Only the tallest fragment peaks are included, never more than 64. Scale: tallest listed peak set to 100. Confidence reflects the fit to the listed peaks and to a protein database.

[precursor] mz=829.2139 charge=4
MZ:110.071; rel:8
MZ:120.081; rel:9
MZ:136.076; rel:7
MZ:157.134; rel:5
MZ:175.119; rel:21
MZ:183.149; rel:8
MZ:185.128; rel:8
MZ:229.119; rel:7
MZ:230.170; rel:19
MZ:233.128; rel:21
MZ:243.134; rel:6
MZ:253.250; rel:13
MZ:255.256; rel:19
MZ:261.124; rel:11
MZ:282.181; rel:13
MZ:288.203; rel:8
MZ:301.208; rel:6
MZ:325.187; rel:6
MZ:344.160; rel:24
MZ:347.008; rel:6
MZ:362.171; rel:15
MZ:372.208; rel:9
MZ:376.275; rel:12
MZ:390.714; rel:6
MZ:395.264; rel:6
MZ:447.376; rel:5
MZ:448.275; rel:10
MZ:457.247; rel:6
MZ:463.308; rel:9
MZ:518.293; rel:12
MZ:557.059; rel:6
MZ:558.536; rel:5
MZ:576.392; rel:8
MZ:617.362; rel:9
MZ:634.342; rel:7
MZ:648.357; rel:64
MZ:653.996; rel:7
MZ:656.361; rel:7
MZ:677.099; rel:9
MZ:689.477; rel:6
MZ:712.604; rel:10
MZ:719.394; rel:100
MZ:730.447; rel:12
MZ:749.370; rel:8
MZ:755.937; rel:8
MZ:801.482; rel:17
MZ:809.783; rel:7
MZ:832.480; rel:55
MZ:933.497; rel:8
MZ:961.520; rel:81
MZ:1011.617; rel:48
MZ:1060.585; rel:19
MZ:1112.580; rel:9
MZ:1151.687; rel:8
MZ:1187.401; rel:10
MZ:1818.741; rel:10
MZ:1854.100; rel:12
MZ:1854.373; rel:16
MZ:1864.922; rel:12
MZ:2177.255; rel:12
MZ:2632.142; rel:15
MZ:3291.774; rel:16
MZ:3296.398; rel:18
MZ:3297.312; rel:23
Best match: (+229.16)-AFAEALEVVPYTLAENAGLNPIAIVTELR
Conf.: 99%
Elemental formula: C149[13C]4H246N35[15N]O45; Precursor mass error: +2.8 ppm; Explained intensity: 63%; Bond coverage: 14 of 28; From protein: T-complex protein 1 subunit delta (KIW84_050798, A0A9D4WID6); Protein's organism: Pisum sativum
Assignments: y1 (175.119), y2 (288.203), y4 (518.293), y5 (617.362), y6 (730.447), y7 (801.482), y9 (1011.617), b1 (301.208), b2 (448.275), b4 (648.357), b5 (719.394), b6 (832.480), b7 (961.520), b8 (1060.585), int(AL-CO) (157.134), int(AL) (185.128), int(EV) (229.119), int(PY-CO) (233.128), int(LE) (243.134), int(PY) (261.124), int(PIA) (282.181), int(LNP) (325.187), int(PYT-H2O) (344.160), int(PYT) (362.171), int(PIAI) (395.264), immonium F (120.081), immonium Y (136.076), intact tag (230.170)
Probable co-eluting peptide: (+229.16)-QFEDLAGSQDMESIVETMMQQLLSK(+229.16) (4+), giving y1 (376.275), y2 (463.308), y3 (576.392), b3 (634.342), y4 (689.477), b4 (749.370)

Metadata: Derived from Lathyrus oleraceus subsp. oleraceus. The sample: material: seed protein isolate. Proteins were digested with trypsin. Acquisition was done on Q Exactive.